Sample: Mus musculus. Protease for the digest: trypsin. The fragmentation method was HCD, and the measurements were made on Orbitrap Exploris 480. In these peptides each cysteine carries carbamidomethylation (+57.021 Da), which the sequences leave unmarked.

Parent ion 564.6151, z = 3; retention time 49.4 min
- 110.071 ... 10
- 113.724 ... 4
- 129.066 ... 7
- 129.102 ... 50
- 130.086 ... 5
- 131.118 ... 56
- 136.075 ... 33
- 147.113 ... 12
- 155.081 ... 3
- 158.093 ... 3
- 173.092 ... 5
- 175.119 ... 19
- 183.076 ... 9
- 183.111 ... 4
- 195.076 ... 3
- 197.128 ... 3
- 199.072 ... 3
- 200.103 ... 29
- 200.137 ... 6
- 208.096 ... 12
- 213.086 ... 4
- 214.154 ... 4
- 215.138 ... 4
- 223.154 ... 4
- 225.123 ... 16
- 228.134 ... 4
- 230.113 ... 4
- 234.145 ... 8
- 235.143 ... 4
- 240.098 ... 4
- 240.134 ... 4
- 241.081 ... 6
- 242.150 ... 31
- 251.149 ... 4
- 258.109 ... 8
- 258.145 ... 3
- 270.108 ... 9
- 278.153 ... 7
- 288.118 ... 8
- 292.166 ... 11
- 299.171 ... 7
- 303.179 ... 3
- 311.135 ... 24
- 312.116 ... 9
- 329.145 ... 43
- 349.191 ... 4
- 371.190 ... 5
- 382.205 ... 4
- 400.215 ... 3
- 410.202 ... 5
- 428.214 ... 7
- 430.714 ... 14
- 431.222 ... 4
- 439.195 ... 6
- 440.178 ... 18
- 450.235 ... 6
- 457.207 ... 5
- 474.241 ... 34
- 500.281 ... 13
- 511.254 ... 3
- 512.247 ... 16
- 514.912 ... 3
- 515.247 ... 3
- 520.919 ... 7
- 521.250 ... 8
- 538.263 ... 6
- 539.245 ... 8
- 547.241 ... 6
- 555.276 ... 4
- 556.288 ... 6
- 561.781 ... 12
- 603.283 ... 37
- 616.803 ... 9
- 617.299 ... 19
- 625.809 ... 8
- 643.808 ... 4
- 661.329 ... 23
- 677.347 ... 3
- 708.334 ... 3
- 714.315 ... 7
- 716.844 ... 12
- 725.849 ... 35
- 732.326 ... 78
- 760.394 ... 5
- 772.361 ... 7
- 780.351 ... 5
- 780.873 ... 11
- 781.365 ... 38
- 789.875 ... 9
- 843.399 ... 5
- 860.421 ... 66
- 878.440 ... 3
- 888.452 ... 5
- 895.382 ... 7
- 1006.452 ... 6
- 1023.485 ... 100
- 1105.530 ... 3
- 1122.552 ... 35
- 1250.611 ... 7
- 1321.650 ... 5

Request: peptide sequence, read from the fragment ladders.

A precursor at m/z 564.6151 with charge 3+ means a neutral mass of 1690.823 Da.

y ladder (C-terminus first), start = water + proton (19.018):
y1 175.119: +156.101 = R
y2 303.179: +128.060 = Q
y4 474.241: +171.062 = a gap that fits G + N (order open)
y5 603.283: +129.042 = E
y6 732.326: +129.043 = E
y7 860.421: +128.095 = K
y8 1023.485: +163.064 = Y
y9 1122.552: +99.067 = V
y10 1250.611: +128.059 = Q
y11 1321.650: +71.039 = A
MH+ exceeds the last y ion by 370.18, corresponding to a gap, left open

Take a proton (1.007) as the start and read the b series from the N-terminus:
b2 242.150: +241.143 = a gap that fits L/I + Q (order open)
b3 371.190: +129.040 = E

Reading, N- to C-terminus: (241.143 Da)EAQVYKEE(171.062 Da)QR (unresolved stretches are given as masses).

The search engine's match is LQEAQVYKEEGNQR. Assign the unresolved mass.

The gap of 241.143 is LQ, calculated 241.143.
The gap of 171.062 is GN, calculated 171.064.
Calculated mass 1690.827 Da; observed 1690.823 Da.

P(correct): 99%
Annotation:
mz,ion
136.075,imm Y
158.093,y1-17
175.119,y1
200.103,int(AQ)
200.137,int(QV-28)
214.154,a2
225.123,b2-17
228.134,int(QV)
230.113,int(QE-28)
240.098,int(QE-18)
240.134,int(KE-18)
242.150,b2
258.109,int(QE)
258.145,int(KE)
292.166,int(YK)
299.171,int(AQV)
303.179,y2
311.135,int(QEA-18)
329.145,int(QEA)
371.190,b3
428.214,int(EAQV)
430.714,y7(2+)
457.207,int(QEAQ)
474.241,y4
512.247,y8(2+)
561.781,y9(2+)
603.283,y5
616.803,y10-18(2+)
617.299,y10-17(2+)
625.809,y10(2+)
661.329,y11(2+)
714.315,y6-18
716.844,y12-18(2+)
725.849,y12(2+)
732.326,y6
780.873,y13-18(2+)
781.365,y13-17(2+)
789.875,y13(2+)
843.399,y7-17
860.421,y7
1006.452,y8-17
1023.485,y8
1105.530,y9-17
1122.552,y9
1250.611,y10
1321.650,y11